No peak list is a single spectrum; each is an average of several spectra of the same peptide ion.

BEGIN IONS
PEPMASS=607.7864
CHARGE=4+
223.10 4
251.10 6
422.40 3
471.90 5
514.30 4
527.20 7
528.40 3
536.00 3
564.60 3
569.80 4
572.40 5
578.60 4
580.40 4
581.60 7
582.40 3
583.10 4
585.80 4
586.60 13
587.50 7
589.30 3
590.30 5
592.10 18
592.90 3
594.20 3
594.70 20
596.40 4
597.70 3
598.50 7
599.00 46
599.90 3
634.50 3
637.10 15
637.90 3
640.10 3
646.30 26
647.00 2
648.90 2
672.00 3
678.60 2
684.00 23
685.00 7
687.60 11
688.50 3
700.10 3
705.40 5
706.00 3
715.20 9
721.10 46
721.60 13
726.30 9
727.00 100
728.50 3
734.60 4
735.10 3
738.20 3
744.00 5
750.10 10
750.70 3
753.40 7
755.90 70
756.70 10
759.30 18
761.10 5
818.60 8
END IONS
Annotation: 727.00: y18^3, 755.90: y19^3, 646.30: y16^3, 684.00: y17^3, 637.10: y11^2, 586.60: y10^2, 687.60: y12^2, 251.10: b2, 223.10: a2
Proposed sequence: YSELYHDFTTTQVGM(ox)HDLVR [99%]
PTMs: oxidation on M15
Chemical formula: C107H158N28O35S
Residues the ladder does not order: Y5-F8, T11-R20

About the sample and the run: The sample analysed here came from Rattus norvegicus. Fragmentation used: CID. Fragments were measured at unit resolution, so match them within 0.5 m/z.